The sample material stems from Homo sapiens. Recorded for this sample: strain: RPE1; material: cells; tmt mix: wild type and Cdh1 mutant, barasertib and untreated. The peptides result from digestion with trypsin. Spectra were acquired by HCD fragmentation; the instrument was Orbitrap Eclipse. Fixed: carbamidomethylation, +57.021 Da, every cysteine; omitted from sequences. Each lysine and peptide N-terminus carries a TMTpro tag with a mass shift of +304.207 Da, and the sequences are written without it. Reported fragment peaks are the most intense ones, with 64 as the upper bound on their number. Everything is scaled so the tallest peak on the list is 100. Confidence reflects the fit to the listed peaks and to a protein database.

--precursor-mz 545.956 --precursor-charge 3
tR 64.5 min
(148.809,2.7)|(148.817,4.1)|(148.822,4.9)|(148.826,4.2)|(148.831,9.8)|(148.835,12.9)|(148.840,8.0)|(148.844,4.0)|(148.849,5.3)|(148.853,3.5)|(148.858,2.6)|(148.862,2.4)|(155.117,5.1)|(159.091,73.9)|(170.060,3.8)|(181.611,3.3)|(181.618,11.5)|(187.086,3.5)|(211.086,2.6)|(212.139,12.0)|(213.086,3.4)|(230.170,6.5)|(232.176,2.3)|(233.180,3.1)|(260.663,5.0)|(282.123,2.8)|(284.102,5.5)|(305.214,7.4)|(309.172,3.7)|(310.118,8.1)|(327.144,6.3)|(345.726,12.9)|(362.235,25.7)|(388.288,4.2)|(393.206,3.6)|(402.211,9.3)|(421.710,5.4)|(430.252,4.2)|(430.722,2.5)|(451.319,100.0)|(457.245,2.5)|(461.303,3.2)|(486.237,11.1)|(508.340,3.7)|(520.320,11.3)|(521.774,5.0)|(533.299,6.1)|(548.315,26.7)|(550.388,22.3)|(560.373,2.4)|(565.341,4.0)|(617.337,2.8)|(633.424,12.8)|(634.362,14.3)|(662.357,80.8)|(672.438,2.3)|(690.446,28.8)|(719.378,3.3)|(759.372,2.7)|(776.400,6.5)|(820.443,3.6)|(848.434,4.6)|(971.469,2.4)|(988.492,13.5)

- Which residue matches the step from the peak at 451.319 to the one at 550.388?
  Observed 99.069, residue mass 99.068, matched to valine (V).

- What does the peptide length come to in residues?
  8 amino acid residues.

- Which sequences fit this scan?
  * GWNWGT[+79.9663]VK: very strong

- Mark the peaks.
  451.319: y1
662.357: b3
159.091: Imm-W
690.446: y4-98
548.315: b2
362.235: b1
550.388: y2
634.362: a3
988.492: b6-98
345.726: y4-98^2+
633.424: y3-98
520.320: a2
305.214: intact tag
848.434: b4
820.443: a4

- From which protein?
  FACT complex subunit SSRP1 (SSRP1, Q08945), residues 106 to 113.

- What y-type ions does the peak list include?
  y1 and y2.

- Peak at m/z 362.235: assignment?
  m/z 362.235 is identified as b1, representing the first residue (G), charge 1+.